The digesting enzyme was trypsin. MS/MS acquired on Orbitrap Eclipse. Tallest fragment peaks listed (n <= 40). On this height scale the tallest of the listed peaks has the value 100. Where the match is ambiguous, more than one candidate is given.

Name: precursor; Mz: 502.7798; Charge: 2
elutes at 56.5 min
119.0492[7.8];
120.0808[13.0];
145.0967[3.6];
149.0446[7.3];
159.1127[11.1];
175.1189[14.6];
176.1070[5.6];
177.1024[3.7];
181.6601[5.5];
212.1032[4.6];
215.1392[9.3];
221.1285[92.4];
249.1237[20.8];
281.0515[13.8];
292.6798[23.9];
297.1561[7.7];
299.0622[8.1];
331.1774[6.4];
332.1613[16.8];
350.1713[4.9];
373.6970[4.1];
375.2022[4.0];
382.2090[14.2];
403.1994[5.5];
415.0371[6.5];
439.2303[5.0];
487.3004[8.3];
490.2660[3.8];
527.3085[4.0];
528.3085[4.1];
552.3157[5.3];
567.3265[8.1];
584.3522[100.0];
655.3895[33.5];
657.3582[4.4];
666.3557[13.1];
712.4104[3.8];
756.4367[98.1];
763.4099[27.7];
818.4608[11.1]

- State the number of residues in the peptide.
  Residue count: 9.

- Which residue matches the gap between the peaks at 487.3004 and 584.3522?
  The peaks are 97.0518 apart, matching proline (P) with residue mass 97.0528.

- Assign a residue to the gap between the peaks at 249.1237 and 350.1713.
  The residue mass of threonine (T) is 101.0477, which matches the gap of 101.0476.

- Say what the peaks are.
  120.0808 imm F | 175.1189 y1 | 221.1285 a2 | 249.1237 b2 | 292.6798 y5 2+ | 297.1561 int PAQ | 332.1613 b3-H2O | 350.1713 b3 | 403.1994 b4-H2O | 487.3004 y4 | 567.3265 y5-NH3 | 584.3522 y5 | 655.3895 y6 | 756.4367 y7

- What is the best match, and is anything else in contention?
  #1 TFTAPAQIR (99%)
Further peaks fit a co-eluting peptide: LEPNLTYR, 2+, precursor 503.27. Ions: 439.2303 y3 | 552.3157 y4 | 666.3557 y5 | 763.4099 y6